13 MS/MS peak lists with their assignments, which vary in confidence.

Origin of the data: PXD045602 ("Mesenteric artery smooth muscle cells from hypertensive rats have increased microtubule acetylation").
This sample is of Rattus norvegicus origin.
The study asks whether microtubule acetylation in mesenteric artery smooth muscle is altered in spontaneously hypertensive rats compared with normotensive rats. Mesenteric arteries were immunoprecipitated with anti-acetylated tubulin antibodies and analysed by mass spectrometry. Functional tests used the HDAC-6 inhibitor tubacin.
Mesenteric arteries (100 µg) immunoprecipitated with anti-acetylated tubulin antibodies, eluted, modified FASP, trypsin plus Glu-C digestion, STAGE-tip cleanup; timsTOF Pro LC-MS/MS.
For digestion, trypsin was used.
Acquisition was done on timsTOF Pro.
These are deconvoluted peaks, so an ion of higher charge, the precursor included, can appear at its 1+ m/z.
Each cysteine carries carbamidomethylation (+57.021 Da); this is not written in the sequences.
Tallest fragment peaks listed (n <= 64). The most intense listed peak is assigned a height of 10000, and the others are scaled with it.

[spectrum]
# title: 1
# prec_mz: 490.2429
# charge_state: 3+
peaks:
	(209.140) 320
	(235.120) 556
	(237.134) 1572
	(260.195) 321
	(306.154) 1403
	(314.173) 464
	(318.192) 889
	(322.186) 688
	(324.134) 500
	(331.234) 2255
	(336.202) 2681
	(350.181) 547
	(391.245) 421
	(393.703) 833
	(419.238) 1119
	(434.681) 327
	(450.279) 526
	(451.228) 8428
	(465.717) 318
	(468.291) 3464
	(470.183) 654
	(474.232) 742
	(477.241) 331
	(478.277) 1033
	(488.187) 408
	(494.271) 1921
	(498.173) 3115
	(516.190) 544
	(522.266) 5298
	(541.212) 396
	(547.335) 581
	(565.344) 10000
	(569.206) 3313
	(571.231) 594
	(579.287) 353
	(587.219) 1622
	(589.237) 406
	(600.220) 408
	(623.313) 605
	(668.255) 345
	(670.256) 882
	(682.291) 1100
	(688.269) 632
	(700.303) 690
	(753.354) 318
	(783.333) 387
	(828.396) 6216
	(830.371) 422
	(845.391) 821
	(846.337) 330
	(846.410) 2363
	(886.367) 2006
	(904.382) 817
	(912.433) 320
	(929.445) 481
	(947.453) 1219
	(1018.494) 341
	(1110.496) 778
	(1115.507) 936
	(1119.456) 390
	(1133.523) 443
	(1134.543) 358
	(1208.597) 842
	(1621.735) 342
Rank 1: HVADATHGDPHALK (0.40); alternatively something else (0.60)
Measured neutral mass: 1467.707 Da
Assignments: a2+ 209.140, b2+ 237.134, y2+ 260.195, int. PHA 306.154, int. HAL 322.186, y3+ 331.234, int. PHAL 419.238, y4-H2O+ 450.279, y4+ 468.291, y5+ 565.344, b9-H2O+ 886.367, b9+ 904.382

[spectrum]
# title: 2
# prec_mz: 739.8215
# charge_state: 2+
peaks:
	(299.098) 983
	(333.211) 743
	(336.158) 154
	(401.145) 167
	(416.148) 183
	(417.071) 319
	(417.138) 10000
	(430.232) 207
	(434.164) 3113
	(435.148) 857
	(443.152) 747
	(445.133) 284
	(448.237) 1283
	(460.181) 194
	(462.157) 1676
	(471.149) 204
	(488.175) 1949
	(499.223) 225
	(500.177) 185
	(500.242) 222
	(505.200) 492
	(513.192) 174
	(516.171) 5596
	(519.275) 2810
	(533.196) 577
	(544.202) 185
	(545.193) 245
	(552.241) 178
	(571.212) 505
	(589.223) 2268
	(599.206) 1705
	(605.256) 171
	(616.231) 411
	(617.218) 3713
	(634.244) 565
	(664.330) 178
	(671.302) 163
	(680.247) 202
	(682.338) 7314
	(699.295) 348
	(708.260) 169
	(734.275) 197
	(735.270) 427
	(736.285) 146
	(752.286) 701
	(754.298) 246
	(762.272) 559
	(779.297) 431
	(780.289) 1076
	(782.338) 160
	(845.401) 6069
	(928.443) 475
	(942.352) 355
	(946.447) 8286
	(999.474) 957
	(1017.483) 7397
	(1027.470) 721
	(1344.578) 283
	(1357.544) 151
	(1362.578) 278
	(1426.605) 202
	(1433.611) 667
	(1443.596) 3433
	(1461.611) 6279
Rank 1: SD[-18.0106]NYATYYADSVK (0.50); alternatively S[-18.0106]DNYATYYADSVK (0.40)
Protein match: Ig-like domain-containing protein (ENSRNOG00000070891, A0A8I6A9Q7)
Taxon: Rattus norvegicus
Measured neutral mass: 1477.628 Da
Assignments (best match): b3+ 299.098, y3+ 333.211, y4-H2O+ 430.232, a4+ 434.164, b4-NH3+ 445.133, y4+ 448.237, b4+ 462.157, y9-H2O++ 500.242, a5+ 505.200, int. YYAD 513.192, b5-NH3+ 516.171, y5+ 519.275, b5+ 533.196, b6-H2O+ 616.231, b6-NH3+ 617.218, b6+ 634.244, y6-H2O+ 664.330, y6+ 682.338, b7-H2O+ 779.297, y7+ 845.401, y8-H2O+ 928.443, b8-H2O+ 942.352, y8+ 946.447, y9-H2O+ 999.474, y9+ 1017.483

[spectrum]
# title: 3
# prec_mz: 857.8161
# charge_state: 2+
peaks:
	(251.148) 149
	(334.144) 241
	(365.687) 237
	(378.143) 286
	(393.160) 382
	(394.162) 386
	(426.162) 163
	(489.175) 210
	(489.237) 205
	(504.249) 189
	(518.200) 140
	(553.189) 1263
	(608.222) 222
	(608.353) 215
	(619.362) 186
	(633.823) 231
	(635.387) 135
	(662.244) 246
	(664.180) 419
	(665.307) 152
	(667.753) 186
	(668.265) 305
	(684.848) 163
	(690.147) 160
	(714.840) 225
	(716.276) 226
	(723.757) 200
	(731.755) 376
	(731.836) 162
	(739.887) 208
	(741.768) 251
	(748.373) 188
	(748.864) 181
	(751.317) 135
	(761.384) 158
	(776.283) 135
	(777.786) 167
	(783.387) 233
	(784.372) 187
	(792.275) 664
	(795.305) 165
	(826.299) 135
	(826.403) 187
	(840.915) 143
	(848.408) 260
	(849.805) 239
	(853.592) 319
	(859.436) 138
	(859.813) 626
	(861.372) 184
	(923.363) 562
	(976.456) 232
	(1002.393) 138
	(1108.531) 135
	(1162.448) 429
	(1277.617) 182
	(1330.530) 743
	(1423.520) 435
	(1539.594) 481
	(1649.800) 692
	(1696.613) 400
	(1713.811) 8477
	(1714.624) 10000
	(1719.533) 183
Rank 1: NCGGDCKPCICTGSE (0.85); alternatively something else (0.15)
Formula: C63H103N21O27S4
Precursor error: -2.3 ppm
Measured neutral mass: 1713.618 Da
Stretches of unproven order: N1-C6, C9-I10, G13-E15
Assignments: y4+ 393.160, y5+ 553.189, b6+ 664.180, b7+ 792.275, y7+ 826.299, y8+ 923.363, b10+ 1162.448, b12+ 1423.520, parent+ 1714.624

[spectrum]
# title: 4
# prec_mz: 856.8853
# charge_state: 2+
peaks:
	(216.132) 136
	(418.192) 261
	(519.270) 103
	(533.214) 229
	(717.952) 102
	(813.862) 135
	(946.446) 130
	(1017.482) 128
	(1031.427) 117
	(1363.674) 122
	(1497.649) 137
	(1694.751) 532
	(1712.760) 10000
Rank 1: SKSDN[+0.9840]YATYYADSVK (0.90)
Formula: C75H109N17O29
Precursor error: -1.0 ppm
Protein match: Ig-like domain-containing protein (ENSRNOG00000070891, A0A8I6A9Q7)
Taxon: Rattus norvegicus
Measured neutral mass: 1711.756 Da
Stretches of unproven order: S1-K2, S3-D4, T8-Y9, A11-K15
Assignments: b2+ 216.132, b4+ 418.192, y5+ 519.270, b5+ 533.214, y8+ 946.446, y9+ 1017.482, b9+ 1031.427, y13+ 1497.649, parent+ 1712.760

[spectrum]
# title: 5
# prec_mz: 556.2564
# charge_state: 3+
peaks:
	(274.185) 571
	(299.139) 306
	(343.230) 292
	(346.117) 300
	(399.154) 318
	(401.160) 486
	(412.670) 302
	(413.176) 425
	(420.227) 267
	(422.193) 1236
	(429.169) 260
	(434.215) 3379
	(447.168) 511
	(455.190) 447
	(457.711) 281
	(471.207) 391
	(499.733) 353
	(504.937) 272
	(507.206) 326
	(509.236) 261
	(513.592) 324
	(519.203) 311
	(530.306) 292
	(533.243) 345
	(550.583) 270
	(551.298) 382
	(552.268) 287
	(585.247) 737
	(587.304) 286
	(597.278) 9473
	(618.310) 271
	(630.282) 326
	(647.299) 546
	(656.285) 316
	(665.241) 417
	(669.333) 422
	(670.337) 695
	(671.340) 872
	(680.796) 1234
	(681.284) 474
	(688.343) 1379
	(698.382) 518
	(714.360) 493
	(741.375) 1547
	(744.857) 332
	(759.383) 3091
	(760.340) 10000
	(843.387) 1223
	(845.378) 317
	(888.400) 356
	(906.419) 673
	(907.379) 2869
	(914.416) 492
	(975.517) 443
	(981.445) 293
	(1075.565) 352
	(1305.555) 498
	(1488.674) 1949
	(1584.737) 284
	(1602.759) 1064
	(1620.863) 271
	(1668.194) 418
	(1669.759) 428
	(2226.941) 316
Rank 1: no reliable match
Measured neutral mass: 1665.747 Da

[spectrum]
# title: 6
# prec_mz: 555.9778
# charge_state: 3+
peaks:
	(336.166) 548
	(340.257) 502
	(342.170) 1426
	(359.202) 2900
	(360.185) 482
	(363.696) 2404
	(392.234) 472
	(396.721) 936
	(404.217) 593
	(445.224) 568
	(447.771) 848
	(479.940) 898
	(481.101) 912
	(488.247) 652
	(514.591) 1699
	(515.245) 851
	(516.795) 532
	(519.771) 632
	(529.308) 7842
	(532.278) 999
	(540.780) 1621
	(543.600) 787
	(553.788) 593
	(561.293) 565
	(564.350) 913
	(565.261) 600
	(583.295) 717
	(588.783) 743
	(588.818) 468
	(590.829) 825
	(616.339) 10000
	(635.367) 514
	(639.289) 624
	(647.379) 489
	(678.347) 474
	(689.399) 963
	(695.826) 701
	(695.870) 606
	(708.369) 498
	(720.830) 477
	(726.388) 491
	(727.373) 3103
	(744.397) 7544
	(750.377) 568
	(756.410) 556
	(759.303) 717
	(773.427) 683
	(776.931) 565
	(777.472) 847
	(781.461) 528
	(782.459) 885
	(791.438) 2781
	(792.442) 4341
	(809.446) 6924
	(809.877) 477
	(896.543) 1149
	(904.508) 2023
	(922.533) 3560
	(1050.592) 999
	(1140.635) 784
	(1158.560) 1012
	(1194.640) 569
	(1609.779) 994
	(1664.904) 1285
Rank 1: LLIHSGSTLQSGLPSR (0.75); alternatively something else (0.25)
Measured neutral mass: 1664.912 Da
Assignments: b3+ 340.257, y3+ 359.202, y7-H2O++ 363.696, b10-H2O++ 516.795, y5+ 529.308, b5+ 564.350, b12-H2O++ 588.818, y6+ 616.339, y7-H2O+ 726.388, y7-NH3+ 727.373, y7+ 744.397, y15++ 776.931, b8-H2O+ 791.438, b8+ 809.446, b9+ 922.533, b10+ 1050.592, b12+ 1194.640

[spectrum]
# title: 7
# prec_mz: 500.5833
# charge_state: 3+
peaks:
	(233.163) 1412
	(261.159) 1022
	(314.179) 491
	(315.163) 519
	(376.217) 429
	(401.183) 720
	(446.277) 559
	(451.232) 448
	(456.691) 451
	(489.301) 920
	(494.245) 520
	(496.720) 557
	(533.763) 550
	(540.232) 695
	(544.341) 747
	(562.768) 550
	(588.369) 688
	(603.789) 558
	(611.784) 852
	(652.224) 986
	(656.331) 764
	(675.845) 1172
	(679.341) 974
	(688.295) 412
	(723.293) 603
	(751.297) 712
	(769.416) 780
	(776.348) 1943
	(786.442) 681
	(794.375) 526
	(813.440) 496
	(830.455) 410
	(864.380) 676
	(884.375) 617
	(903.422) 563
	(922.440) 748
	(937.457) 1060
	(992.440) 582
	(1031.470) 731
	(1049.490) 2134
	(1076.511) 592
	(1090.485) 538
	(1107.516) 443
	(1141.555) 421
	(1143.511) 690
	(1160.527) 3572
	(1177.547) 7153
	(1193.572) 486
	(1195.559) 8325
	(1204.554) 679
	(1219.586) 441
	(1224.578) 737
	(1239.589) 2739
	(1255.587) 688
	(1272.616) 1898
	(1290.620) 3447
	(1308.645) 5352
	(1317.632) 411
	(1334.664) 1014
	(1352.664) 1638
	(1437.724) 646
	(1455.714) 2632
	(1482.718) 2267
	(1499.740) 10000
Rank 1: FLEQQNQVLQTK plus an aluminium ion in place of three protons (+23.958 Da), site not determined (0.40); alternatively something else (0.60)
Measured neutral mass: 1498.728 Da
Assignments: a2+ 233.163, b2+ 261.159, y3+ 376.217, y4+ 489.301, y5+ 588.369, y10-NH3++ 611.784, y7-NH3+ 813.440, y10+ 1239.589, y11-H2O+ 1334.664, y11+ 1352.664, parent+ 1499.740

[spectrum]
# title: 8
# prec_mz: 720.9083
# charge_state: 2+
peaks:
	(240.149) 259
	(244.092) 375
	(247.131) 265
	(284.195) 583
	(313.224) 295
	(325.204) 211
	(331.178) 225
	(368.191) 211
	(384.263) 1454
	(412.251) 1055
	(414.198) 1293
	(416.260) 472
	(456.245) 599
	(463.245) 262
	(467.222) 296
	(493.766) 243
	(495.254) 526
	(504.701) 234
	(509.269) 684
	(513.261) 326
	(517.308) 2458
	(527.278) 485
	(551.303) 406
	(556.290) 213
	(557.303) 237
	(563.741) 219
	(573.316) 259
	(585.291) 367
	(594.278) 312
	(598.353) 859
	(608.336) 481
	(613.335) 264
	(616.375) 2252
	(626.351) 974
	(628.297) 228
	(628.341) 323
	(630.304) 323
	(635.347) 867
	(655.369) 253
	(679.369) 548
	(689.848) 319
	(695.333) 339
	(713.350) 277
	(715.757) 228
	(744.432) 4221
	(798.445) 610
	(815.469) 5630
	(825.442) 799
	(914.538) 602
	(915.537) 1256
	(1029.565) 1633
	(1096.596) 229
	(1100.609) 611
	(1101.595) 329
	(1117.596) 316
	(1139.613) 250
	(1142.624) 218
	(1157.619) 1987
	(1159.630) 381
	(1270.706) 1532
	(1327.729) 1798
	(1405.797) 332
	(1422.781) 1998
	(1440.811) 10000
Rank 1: ANLLNDALAIREK (0.35); alternatively something else (0.65)
Measured neutral mass: 1439.802 Da
Assignments: b4+ 412.251, b5-NH3+ 509.269, y5+ 616.375, b7-NH3+ 695.333, b8+ 825.442, y9+ 1029.565, parent+ 1440.811

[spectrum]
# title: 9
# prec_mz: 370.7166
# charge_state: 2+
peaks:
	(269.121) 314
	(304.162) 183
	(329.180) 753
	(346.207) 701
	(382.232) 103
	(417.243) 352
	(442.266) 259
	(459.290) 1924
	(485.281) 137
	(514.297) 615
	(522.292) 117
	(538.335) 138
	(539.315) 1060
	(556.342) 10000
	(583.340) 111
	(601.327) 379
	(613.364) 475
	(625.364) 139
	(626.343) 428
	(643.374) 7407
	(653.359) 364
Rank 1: SPPSPKK (0.40); alternatively something else (0.60)
Measured neutral mass: 739.419 Da
Assignments: y4-NH3+ 442.266, y4+ 459.290, y5-H2O+ 538.335, y5-NH3+ 539.315, y5+ 556.342

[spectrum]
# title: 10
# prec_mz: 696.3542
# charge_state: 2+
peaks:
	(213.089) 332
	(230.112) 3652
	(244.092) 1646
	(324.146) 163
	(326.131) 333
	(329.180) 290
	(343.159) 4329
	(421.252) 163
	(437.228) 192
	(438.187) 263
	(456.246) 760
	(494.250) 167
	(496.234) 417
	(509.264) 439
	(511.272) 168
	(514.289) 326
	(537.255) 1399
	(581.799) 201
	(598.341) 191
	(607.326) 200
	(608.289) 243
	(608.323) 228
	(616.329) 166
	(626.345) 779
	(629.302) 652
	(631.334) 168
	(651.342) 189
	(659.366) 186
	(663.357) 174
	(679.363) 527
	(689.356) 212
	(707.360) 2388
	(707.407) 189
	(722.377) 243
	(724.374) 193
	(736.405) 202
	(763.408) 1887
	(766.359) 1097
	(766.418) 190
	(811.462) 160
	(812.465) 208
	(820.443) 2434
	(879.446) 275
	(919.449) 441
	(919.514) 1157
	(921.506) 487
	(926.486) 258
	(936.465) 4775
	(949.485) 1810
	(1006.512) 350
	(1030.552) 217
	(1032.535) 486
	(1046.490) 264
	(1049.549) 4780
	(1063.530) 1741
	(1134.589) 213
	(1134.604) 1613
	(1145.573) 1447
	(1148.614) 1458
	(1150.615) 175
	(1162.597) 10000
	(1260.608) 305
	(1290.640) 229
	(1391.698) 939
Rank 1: NEVIGIHWGGVPN (0.99)
Formula: C63H94N18O18
Precursor error: -3.9 ppm
Protein match: Glutamyl endopeptidase (sspA, P0C1U8)
Taxon: Staphylococcus aureus
Measured neutral mass: 1390.694 Da
Stretches of unproven order: N1-E2, P12-N13
Assignments: y2-NH3+ 213.089, y2+ 230.112, b2+ 244.092, int. HW 324.146, b3-NH3+ 326.131, y3+ 329.180, b3+ 343.159, int. IGIH 421.252, int. IHW 437.228, int. HWGG 438.187, b4+ 456.246, int. GIHW 494.250, b5-NH3+ 496.234, b11++ 581.799, b6+ 626.345, y6+ 629.302, b7+ 763.408, y7+ 766.359, y8+ 879.446, y9-NH3+ 919.449, y9+ 936.465, b8+ 949.485, b9+ 1006.512, y10-NH3+ 1032.535, b10-NH3+ 1046.490, y10+ 1049.549, b10+ 1063.530, a11+ 1134.604, b11-NH3+ 1145.573, y11+ 1148.614, b11+ 1162.597, parent+ 1391.698

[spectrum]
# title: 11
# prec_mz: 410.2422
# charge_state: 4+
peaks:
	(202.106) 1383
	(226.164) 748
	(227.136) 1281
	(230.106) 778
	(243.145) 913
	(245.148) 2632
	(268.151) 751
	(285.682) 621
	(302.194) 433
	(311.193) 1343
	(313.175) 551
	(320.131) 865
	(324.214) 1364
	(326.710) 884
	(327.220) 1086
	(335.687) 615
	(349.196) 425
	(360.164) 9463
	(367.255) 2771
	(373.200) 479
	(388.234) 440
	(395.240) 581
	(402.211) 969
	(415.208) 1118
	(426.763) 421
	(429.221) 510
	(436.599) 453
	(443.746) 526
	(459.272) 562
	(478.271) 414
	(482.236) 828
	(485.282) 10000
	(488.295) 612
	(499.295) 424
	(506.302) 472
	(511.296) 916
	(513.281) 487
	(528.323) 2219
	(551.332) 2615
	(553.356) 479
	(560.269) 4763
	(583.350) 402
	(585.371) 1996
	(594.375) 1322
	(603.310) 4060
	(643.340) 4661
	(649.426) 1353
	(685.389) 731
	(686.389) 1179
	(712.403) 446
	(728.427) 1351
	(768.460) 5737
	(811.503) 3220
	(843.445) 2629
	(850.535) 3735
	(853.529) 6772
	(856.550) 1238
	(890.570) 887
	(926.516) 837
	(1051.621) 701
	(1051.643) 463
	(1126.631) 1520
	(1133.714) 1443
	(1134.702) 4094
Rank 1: none found
Measured neutral mass: 1636.940 Da

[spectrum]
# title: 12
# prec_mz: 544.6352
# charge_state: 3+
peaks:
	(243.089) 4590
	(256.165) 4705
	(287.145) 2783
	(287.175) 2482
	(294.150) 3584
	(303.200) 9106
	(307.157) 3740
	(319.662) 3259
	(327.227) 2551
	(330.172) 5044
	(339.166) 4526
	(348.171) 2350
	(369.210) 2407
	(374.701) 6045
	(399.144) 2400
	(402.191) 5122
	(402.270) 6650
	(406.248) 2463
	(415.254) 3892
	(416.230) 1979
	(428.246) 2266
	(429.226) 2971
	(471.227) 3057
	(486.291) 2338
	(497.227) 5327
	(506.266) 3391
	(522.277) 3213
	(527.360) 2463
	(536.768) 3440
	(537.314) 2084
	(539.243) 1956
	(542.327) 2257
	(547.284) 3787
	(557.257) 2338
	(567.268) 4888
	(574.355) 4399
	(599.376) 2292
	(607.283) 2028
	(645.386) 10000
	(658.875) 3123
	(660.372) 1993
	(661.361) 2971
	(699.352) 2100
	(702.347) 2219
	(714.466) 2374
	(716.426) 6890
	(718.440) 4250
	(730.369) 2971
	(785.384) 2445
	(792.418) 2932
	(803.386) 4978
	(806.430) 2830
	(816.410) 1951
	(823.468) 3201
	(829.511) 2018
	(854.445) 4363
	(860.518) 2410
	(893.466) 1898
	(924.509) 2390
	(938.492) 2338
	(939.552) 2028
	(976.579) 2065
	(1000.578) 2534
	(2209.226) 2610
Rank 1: VEAPTGTFIASGVVVGK (0.90)
Formula: C74H122N18O23
Precursor error: -5.7 ppm
Protein match: Glutamyl endopeptidase (sspA, P0C1U8)
Taxon: Staphylococcus aureus
Measured neutral mass: 1630.884 Da
Stretches of unproven order: V1-T7, S11-V13, V15-K17
Assignments: int. GVV 256.165, y3+ 303.200, y4+ 402.270, y9-H2O++ 406.248, y9++ 415.254, y7+ 645.386, y8+ 716.426, b8-H2O+ 785.384, b8+ 803.386, y9+ 829.511, y10+ 976.579

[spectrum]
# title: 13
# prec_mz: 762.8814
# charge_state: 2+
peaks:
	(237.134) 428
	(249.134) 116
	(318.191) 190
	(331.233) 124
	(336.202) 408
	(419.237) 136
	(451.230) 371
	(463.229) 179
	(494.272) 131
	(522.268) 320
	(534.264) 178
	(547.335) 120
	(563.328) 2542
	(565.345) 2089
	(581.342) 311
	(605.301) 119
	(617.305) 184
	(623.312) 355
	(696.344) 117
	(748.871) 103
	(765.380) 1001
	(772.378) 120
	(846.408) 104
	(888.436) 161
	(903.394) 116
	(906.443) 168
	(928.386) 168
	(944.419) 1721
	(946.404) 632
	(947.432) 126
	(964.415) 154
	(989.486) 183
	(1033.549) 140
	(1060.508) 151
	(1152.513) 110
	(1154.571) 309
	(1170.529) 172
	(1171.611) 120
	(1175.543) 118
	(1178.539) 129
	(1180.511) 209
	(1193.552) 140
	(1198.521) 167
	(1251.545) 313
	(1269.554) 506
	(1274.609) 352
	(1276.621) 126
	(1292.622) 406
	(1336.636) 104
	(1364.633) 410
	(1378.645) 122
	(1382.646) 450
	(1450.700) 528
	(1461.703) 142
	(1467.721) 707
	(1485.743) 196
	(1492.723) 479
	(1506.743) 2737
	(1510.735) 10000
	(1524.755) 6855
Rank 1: unknown
Measured neutral mass: 1523.748 Da